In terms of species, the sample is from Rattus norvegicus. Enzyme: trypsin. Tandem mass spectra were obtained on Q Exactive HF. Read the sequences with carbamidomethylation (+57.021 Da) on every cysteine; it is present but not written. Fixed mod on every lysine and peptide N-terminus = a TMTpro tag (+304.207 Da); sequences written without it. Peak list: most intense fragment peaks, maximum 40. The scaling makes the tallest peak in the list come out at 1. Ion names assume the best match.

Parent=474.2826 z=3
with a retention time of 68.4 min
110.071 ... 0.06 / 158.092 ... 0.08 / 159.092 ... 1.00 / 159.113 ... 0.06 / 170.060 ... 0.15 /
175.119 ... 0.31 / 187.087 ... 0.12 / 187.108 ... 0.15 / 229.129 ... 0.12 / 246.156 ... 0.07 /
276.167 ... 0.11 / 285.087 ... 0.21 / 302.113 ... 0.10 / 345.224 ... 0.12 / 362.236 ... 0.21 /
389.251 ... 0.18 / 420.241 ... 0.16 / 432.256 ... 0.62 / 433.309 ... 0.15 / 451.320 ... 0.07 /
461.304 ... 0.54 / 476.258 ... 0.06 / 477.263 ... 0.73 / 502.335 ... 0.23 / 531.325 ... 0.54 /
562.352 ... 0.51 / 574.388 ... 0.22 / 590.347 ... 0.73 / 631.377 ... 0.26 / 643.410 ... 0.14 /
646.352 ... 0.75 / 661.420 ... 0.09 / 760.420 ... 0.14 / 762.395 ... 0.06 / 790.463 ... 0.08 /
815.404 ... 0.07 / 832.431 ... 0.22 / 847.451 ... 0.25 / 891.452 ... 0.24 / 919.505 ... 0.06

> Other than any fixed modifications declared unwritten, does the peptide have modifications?
None to report.

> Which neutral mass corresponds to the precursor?
M = (m/z − 1.00728) × 3 = 1419.826 Da.

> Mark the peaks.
{"175.119": "y1", "276.167": "y2", "389.251": "y3", "502.335": "y4", "631.377": "y5", "760.420": "y6", "847.451": "y7", "362.236": "b1", "461.304": "b2", "574.388": "b3", "661.420": "b4", "790.463": "b5", "919.505": "b6", "158.092": "y1-NH3", "643.410": "b4-H2O", "433.309": "a2"}

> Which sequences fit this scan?
  GVLSEELLTR	99%

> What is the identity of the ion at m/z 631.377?
Peak m/z 631.377 -> y5: the last 5 residues (ELLTR), charge 1+.